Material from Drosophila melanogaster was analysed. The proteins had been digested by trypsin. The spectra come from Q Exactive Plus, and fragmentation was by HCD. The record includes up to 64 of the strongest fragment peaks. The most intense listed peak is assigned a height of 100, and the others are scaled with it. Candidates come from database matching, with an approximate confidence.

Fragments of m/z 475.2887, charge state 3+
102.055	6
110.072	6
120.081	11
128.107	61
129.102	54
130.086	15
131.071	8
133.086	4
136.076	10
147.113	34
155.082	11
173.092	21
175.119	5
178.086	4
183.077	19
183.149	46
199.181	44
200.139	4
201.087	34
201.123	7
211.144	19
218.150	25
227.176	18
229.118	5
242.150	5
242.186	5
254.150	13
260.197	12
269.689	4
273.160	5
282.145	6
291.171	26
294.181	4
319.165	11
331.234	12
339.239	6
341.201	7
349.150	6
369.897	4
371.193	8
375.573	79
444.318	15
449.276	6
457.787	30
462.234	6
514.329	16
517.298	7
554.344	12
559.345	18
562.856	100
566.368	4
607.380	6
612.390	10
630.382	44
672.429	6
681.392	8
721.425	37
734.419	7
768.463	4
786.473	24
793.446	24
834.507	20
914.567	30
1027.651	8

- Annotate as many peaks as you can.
  - y1 +K, 147.113
- y2 +A, 218.150
- y3 +L, 331.234
- y4 +L, 444.318
- y5 +D, 559.345
- y6 +L, 672.429
- y7 +N, 786.473
- y8 +K, 914.567
- y8++, 457.787
- y9 +I, 1027.651
- y9++, 514.329
- y10++ +P, 562.856
- y10+++, 375.573
- y11++ +V, 612.390
- b2 +EA, 201.087
- y1-H2O, 129.102
- y1-NH3, 130.086
- y2-H2O, 200.139
- y2-NH3, 201.123
- y7-H2O, 768.463
- y8-NH3++, 449.276
- y10-NH3++, 554.344
- b2-H2O, 183.077
- b3-H2O, 282.145
- b7-H2O, 734.419
- a1, 102.055
- a2, 173.092
- internal PI-CO, 183.149
- internal LL-CO, 199.181
- internal PI, 211.144
- internal LL, 227.176
- internal LD, 229.118
- internal IK, 242.186
- internal PIK, 339.239
- internal PIKNL, 566.368
- internal PIKNLD, 681.392

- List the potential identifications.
  EAVPIKNLDLLAK
Est. probability: 0.99